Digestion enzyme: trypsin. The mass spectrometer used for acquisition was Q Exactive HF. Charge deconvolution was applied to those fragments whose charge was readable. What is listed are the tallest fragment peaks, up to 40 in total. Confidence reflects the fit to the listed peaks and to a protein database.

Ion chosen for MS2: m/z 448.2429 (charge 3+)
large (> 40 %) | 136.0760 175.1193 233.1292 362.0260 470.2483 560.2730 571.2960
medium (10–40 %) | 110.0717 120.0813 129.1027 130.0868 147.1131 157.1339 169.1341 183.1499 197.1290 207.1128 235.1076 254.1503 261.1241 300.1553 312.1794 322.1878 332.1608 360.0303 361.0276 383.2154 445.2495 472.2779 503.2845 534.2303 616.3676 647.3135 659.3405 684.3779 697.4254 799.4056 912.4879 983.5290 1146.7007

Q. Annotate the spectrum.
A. immonium H at 110.0717, immonium Y at 136.0760, a2 at 169.1341, y1 at 175.1193, b2 at 197.1290, internal-YA-CO at 207.1128, internal-PY-CO at 233.1292, internal-YA at 235.1076, internal-PY at 261.1241, internal-ALD at 300.1553, y2 at 312.1794, internal-PYA at 332.1608, y3 at 383.2154, y4 at 470.2483, internal-PYALD at 560.2730, y5 at 571.2960, b6 at 659.3405, y6 at 684.3779, y7 at 799.4056, y8 at 912.4879, y9 at 983.5290

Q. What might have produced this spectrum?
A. VPYALDITSAHR
Conf.: 99%

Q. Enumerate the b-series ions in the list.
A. b2 and b6.

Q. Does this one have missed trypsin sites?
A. No.